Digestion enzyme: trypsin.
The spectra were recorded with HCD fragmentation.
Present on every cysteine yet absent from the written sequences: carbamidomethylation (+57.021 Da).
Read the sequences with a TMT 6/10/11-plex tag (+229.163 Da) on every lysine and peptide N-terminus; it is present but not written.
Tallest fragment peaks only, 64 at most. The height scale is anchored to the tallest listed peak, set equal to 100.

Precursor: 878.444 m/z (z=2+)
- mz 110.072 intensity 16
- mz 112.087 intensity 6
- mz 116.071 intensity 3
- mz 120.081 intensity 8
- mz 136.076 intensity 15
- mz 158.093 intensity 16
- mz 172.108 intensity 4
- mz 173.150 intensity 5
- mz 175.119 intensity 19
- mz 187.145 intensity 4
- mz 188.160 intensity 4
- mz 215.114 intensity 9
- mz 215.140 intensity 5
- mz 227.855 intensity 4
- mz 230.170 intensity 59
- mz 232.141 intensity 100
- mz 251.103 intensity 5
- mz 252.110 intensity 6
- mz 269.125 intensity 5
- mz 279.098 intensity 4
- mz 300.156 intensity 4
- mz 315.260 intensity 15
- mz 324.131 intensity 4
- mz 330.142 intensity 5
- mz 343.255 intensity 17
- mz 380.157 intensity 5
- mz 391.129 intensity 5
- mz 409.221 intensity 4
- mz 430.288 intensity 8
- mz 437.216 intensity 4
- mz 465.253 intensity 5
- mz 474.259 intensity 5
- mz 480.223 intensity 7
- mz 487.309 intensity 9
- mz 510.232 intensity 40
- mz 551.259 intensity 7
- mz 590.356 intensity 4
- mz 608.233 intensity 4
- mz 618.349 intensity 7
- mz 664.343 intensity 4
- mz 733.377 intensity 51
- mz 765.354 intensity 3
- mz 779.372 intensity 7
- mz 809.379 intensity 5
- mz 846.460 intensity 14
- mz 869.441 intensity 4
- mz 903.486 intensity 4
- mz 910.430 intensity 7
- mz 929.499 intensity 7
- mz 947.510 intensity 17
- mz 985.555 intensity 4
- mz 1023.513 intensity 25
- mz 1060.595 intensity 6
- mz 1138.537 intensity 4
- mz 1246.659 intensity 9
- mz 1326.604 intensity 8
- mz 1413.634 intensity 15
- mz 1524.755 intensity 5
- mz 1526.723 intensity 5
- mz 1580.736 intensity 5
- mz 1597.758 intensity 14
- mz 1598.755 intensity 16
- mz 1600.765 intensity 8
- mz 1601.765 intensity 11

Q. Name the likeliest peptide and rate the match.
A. LSGMDITLADYDGR, near certain, 99%

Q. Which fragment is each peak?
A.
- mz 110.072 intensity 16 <unknown>
- mz 112.087 intensity 6 <immonium R-NH3>
- mz 116.071 intensity 3 <unknown>
- mz 120.081 intensity 8 <unknown>
- mz 136.076 intensity 15 <immonium Y>
- mz 158.093 intensity 16 <y1-NH3>
- mz 172.108 intensity 4 <unknown>
- mz 173.150 intensity 5 <unknown>
- mz 175.119 intensity 19 <y1>
- mz 187.145 intensity 4 <int IT-CO>
- mz 188.160 intensity 4 <unknown>
- mz 215.114 intensity 9 <y2-NH3>
- mz 215.140 intensity 5 <int IT>
- mz 227.855 intensity 4 <unknown>
- mz 230.170 intensity 59 <cleaved tag>
- mz 232.141 intensity 100 <y2>
- mz 251.103 intensity 5 <int DY-CO>
- mz 252.110 intensity 6 <unknown>
- mz 269.125 intensity 5 <unknown>
- mz 279.098 intensity 4 <int DY>
- mz 300.156 intensity 4 <int LAD>
- mz 315.260 intensity 15 <a1>
- mz 324.131 intensity 4 <unknown>
- mz 330.142 intensity 5 <y3-NH3>
- mz 343.255 intensity 17 <b1>
- mz 380.157 intensity 5 <unknown>
- mz 391.129 intensity 5 <int SGMD>
- mz 409.221 intensity 4 <unknown>
- mz 430.288 intensity 8 <b2>
- mz 437.216 intensity 4 <unknown>
- mz 465.253 intensity 5 <unknown>
- mz 474.259 intensity 5 <unknown>
- mz 480.223 intensity 7 <unknown>
- mz 487.309 intensity 9 <b3>
- mz 510.232 intensity 40 <y4>
- mz 551.259 intensity 7 <unknown>
- mz 590.356 intensity 4 <a4>
- mz 608.233 intensity 4 <y5-NH3>
- mz 618.349 intensity 7 <b4>
- mz 664.343 intensity 4 <unknown>
- mz 733.377 intensity 51 <b5>
- mz 765.354 intensity 3 <unknown>
- mz 779.372 intensity 7 <unknown>
- mz 809.379 intensity 5 <y7>
- mz 846.460 intensity 14 <b6>
- mz 869.441 intensity 4 <precursor-H2O^2>
- mz 903.486 intensity 4 <unknown>
- mz 910.430 intensity 7 <y8>
- mz 929.499 intensity 7 <b7-H2O>
- mz 947.510 intensity 17 <b7>
- mz 985.555 intensity 4 <unknown>
- mz 1023.513 intensity 25 <y9>
- mz 1060.595 intensity 6 <b8>
- mz 1138.537 intensity 4 <y10>
- mz 1246.659 intensity 9 <b10>
- mz 1326.604 intensity 8 <y12>
- mz 1413.634 intensity 15 <y13>
- mz 1524.755 intensity 5 <b12>
- mz 1526.723 intensity 5 <unknown>
- mz 1580.736 intensity 5 <unknown>
- mz 1597.758 intensity 14 <unknown>
- mz 1598.755 intensity 16 <unknown>
- mz 1600.765 intensity 8 <unknown>
- mz 1601.765 intensity 11 <unknown>

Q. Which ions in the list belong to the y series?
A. y1, y2, y4, y7, y8, y9, y10, y12 and y13.